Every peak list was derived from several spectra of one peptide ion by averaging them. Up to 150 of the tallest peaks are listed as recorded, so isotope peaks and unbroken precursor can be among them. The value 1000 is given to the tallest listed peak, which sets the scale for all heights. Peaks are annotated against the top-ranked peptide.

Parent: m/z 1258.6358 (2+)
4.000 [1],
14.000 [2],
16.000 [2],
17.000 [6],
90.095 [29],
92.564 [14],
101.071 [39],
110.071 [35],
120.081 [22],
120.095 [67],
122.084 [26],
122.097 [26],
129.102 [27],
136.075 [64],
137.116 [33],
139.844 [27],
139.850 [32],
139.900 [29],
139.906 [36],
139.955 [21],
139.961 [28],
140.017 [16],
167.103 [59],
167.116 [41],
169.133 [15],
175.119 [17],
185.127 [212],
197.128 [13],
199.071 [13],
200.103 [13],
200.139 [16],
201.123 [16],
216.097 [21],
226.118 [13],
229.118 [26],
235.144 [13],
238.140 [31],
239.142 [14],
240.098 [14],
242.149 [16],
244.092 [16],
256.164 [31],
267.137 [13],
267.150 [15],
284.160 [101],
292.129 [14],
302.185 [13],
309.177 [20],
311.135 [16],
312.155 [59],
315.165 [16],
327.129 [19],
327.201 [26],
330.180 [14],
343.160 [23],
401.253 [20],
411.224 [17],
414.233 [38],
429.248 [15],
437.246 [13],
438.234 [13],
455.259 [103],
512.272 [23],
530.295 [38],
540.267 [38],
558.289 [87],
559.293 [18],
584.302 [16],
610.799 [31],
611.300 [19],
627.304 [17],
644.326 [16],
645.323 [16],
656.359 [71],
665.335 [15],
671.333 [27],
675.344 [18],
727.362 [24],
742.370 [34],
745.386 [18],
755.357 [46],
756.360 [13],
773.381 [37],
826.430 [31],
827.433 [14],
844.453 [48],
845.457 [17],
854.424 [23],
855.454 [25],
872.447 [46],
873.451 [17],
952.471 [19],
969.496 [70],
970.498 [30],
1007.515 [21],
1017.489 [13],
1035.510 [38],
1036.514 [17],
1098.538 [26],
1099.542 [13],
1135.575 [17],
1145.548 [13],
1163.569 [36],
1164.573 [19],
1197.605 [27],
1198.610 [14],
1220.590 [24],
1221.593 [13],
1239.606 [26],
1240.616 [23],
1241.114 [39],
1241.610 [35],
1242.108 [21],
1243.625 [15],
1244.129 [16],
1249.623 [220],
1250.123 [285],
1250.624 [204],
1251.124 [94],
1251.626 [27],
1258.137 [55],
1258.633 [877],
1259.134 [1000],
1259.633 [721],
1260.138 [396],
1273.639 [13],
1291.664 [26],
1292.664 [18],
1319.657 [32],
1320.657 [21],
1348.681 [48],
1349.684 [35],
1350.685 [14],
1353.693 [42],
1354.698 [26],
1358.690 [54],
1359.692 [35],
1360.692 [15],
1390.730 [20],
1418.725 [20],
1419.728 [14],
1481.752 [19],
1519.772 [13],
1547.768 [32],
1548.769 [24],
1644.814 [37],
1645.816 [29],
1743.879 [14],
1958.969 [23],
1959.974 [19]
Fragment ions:
m/z 185.13: y1 +R(+10.01)
m/z 256.16: y2 +A
m/z 327.20: y3 +A
m/z 455.26: y4 +Q
m/z 584.30: y5 +E
m/z 671.33: y6 +S
m/z 742.37: y7 +A
m/z 855.45: y8 +L
m/z 969.50: y9 +N
m/z 1098.54: y10 +E
m/z 1197.61: y11 +V
m/z 1353.69: y13 +GV
m/z 1481.75: y14 +Q
m/z 1644.81: y15 +Y
m/z 1743.88: y16 +V
m/z 1958.97: y18 +SQ
m/z 330.18: b2 +R(+10.01)Y
m/z 429.25: b3 +V
m/z 558.29: b4 +E
m/z 645.32: b5 +S
m/z 773.38: b6 +Q
m/z 872.45: b7 +V
m/z 1035.51: b8 +Y
m/z 1163.57: b9 +Q
m/z 1220.59: b10 +G
m/z 1319.66: b11 +V
m/z 1418.73: b12 +V
m/z 1547.77: b13 +E
m/z 167.12: y1-H2O
m/z 437.25: y4-H2O
m/z 438.23: y4-NH3
m/z 952.47: y9-NH3
m/z 1145.55: b9-H2O
m/z 302.19: a2
m/z 401.25: a3
m/z 530.30: a4
m/z 745.39: a6
m/z 844.45: a7
m/z 1007.52: a8
m/z 1135.58: a9
m/z 1291.66: a11
m/z 1390.73: a12
m/z 1519.77: a13
m/z 1249.62: parent-H2O 2+
m/z 1258.63: parent 2+
m/z 200.10: int QA
m/z 201.12: int VE-CO
m/z 216.10: int SQ
m/z 229.12: int VE
m/z 244.09: int EN
m/z 292.13: int YQ
m/z 315.17: int SQV
m/z 343.16: int VEN
m/z 101.07: imm Q
m/z 136.08: imm Y
m/z 559.29: b4 iso1
m/z 845.46: a7 iso1
m/z 873.45: b7 iso1
m/z 970.50: y9 iso1
m/z 1036.51: b8 iso1
m/z 1099.54: y10 iso1
m/z 1164.57: b9 iso1
m/z 1198.61: y11 iso1
m/z 1221.59: b10 iso1
m/z 1250.12: parent-H2O 2+ iso1
m/z 1250.62: parent-H2O 2+ iso2
m/z 1251.12: parent-H2O 2+ iso3
m/z 1259.13: parent 2+ iso1
m/z 1259.63: parent 2+ iso2
m/z 1260.14: parent 2+ iso3
m/z 1292.66: a11 iso1
m/z 1320.66: b11 iso1
m/z 1354.70: y13 iso1
m/z 1419.73: b12 iso1
m/z 1548.77: b13 iso1
m/z 1645.82: y15 iso1
m/z 1959.97: y18 iso1
Suggested sequence: R(+10.01)YVESQVYQGVVENLASEQAAR(+10.01)
Confidence: high, 99%
Calculated monoisotopic mass: 2515.2570 Da
Intensity explained: 75%
Bonds covered: 20 of 21
Organism: Escherichia coli
Stretches of unproven order: R1-Y2

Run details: The biological source of the sample is Escherichia coli. For these spectra the fragmentation method was HCD.